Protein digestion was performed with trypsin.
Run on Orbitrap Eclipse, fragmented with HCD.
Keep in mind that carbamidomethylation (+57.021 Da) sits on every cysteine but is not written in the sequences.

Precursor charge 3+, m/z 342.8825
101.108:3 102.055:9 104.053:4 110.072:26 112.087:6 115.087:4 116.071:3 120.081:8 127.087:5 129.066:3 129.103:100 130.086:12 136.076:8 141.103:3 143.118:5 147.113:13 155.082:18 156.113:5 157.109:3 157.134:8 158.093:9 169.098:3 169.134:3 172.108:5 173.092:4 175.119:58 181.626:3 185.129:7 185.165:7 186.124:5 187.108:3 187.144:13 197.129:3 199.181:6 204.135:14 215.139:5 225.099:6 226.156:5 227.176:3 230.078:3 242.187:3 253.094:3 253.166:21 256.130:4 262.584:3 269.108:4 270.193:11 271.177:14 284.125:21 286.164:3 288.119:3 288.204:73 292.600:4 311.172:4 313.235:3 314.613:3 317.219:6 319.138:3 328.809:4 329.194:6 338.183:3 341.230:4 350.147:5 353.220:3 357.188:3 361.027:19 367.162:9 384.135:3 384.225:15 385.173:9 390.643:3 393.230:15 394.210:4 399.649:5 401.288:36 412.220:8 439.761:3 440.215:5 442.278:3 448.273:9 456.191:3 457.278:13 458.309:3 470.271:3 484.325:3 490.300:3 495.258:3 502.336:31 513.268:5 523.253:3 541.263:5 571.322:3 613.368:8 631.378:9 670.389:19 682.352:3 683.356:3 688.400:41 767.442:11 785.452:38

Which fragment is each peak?
mz,ion
101.108,imm. K
102.055,imm. E
112.087,imm. R-NH3
127.087,int(PG-CO)
155.082,int(PG)
157.109,y1-H2O
158.093,y1-NH3
175.119,y1
187.144,int(TI-CO)
197.129,int(TI-H2O)
199.181,int(IL-CO)
215.139,int(TI)
226.156,int(KP)
227.176,int(IL)
242.187,b2
271.177,y2-NH3
284.125,int(PGE)
288.119,int(GET)
288.204,y2
384.225,y7-H2O++
385.173,int(PGET)
393.230,y7++
401.288,y3
412.220,int(KPGE)
448.273,y8-H2O++
457.278,y8++
484.325,y4-H2O
502.336,y4
613.368,y5-H2O
631.378,y5
670.389,y6-H2O
688.400,y6
767.442,y7-H2O
785.452,y7

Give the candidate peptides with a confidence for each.
IKPGETILR [99%]
Another precursor seems to contribute: LRAEPDHMVLGK [z=4] - y1 147.113, y2 204.135, b2 270.193, y3 317.219, b3 341.230, b4 470.271, b6 682.352